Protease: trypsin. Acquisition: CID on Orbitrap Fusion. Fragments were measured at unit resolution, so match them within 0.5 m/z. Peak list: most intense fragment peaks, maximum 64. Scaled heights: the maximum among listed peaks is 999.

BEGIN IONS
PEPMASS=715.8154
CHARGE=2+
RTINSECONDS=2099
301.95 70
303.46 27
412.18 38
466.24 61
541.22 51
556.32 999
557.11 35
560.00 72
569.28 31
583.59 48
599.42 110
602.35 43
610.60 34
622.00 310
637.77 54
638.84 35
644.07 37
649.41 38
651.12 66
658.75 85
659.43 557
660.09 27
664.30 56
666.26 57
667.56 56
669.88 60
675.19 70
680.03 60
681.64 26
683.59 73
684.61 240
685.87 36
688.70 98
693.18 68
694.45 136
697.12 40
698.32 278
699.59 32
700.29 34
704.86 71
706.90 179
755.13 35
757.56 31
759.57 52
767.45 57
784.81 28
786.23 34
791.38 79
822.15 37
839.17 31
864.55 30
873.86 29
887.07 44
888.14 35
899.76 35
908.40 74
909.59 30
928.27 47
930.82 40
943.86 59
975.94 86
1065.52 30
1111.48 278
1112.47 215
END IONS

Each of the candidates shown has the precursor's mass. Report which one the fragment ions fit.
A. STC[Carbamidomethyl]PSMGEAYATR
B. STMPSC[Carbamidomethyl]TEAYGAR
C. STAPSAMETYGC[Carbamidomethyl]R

Answer B: STMPSC[Carbamidomethyl]TEAYGAR. b and y ions with a match: 3 for A, 8 for B and 1 for C.

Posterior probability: 99%
Interpreted peaks:
ion	m/z
y(4)	466.24
y(10) 2+	556.32
y(11) 2+	622.00
b(6)	664.30
y(6)	666.26
p-H2O 2+	706.90
y(7)	767.45
y(10)	1111.48
y(10) isotope	1112.47